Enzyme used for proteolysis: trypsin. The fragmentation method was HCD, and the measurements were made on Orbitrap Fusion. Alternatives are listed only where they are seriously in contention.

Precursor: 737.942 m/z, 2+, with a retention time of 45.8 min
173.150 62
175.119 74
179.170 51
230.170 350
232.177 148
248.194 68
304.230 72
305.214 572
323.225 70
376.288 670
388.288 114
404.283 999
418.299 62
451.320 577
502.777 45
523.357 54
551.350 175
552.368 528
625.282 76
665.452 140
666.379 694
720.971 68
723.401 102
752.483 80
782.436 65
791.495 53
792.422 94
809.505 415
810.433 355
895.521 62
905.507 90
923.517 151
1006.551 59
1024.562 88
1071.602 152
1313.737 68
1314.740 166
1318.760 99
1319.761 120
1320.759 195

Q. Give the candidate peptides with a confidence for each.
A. [TMTpro]-VFDGSITK[TMTpro]
Chance of being right: 0.99

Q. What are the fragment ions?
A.
ion	m/z
intact tag	305.214
a1	376.288
b1	404.283
y1	451.320
a2	523.357
b2	551.350
y2	552.368
y3	665.452
b3	666.379
b4	723.401
y4	752.483
a5	782.436
y5-H2O	791.495
b5-H2O	792.422
y5	809.505
b5	810.433
a6	895.521
b6-H2O	905.507
b6	923.517
b7-H2O	1006.551
b7	1024.562
y7	1071.602

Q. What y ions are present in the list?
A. y1, y2, y3, y4, y5 and y7.

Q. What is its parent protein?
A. Angiotensin-converting enzyme (Ace, P47820), residues 1082 to 1089.